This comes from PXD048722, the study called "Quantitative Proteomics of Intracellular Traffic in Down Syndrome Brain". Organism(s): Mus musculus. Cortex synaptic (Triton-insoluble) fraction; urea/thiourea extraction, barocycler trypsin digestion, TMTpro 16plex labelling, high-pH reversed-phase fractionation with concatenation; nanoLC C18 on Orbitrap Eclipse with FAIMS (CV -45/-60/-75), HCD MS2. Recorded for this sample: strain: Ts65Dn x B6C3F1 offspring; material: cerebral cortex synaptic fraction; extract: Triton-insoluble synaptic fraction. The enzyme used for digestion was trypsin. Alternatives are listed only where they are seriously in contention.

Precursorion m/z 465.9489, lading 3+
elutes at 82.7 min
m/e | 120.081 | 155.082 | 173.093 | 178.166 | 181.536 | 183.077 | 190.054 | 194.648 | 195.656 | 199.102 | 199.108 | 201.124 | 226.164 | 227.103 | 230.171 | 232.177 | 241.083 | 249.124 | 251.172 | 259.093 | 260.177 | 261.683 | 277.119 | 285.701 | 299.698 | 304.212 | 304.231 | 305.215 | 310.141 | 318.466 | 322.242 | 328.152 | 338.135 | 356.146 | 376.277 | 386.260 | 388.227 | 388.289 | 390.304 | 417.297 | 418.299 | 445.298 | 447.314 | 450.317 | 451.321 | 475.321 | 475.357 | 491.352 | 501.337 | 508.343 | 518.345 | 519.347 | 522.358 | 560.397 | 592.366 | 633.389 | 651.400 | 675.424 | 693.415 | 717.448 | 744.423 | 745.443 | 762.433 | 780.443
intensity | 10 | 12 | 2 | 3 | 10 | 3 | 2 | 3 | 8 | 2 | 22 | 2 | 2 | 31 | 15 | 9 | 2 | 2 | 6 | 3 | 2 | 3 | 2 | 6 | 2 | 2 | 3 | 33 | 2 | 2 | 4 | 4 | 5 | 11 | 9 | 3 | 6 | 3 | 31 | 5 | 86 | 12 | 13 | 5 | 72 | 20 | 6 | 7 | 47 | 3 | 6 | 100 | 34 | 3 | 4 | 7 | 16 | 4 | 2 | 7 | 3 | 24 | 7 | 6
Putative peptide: (+304.21)-ITPEEAK(+304.21)
ID confidence: confident, 99%
Formula: C50[13C]14H108N10[15N]4O19 | Theoretical neutral mass: 1394.8266 Da | Backbone bonds with an ion: 6 of 6 | Precursor neutral mass: 1394.825 Da
Fragment matches: 451.321 -> y1, 226.164 -> y1^2, 522.358 -> y2, 261.683 -> y2^2, 651.400 -> y3, 780.443 -> y4, 418.299 -> b1, 519.347 -> b2, 745.443 -> b4, 633.389 -> y3-H2O, 762.433 -> y4-H2O, 501.337 -> b2-H2O, 390.304 -> a1, 491.352 -> a2, 717.448 -> a4, 199.108 -> int TP, 227.103 -> int PE, 241.083 -> int EE-H2O, 259.093 -> int EE, 310.141 -> int TPE-H2O, 328.152 -> int TPE, 338.135 -> int PEE-H2O, 356.146 -> int PEE, 305.215 -> tag ion